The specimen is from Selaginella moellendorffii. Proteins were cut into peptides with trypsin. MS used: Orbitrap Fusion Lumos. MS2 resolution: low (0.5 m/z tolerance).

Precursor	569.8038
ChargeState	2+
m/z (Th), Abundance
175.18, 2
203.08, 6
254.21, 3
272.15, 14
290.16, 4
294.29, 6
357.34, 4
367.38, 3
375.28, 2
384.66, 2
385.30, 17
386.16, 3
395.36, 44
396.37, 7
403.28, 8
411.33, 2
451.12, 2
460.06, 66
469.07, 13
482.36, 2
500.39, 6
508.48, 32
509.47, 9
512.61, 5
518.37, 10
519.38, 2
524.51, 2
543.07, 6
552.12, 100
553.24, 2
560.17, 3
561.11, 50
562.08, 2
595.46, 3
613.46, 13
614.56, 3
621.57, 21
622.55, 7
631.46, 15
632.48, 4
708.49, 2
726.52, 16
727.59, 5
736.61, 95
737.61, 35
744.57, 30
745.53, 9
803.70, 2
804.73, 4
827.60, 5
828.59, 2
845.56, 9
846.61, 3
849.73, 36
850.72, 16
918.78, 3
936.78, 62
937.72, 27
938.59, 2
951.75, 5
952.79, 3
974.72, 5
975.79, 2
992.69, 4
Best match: DSSLDIITFK
Probability correct: 99%
Mods: none; Formula: C51H83N11O18; Calculated mass: 1137.5918 Da; Measured neutral mass: 1137.593 Da; Order taken from the database: none
Labelled peaks: 294.29 = y2; 395.36 = y3; 508.48 = y4; 621.57 = y5; 736.61 = y6; 849.73 = y7; 936.78 = y8; 469.07 = y8²⁺; 512.61 = y9²⁺; 203.08 = b2; 290.16 = b3; 403.28 = b4; 518.37 = b5; 631.46 = b6; 744.57 = b7; 845.56 = b8; 992.69 = b9; 918.78 = y8-H2O; 460.06 = y8-H2O²⁺; 272.15 = b3-H2O; 385.30 = b4-H2O; 500.39 = b5-H2O; 613.46 = b6-H2O; 726.52 = b7-H2O; 827.60 = b8-H2O; 974.72 = b9-H2O; 175.18 = a2; 375.28 = a4; 561.11 = precursor-H2O²⁺; 386.16 = b4-H2O+i; 396.37 = y3+i; 509.47 = y4+i; 519.38 = b5+i; 614.56 = b6-H2O+i; 622.55 = y5+i; 632.48 = b6+i; 727.59 = b7-H2O+i; 737.61 = y6+i; 745.53 = b7+i; 828.59 = b8-H2O+i; 846.61 = b8+i; 850.72 = y7+i; 937.72 = y8+i; 975.79 = b9-H2O+i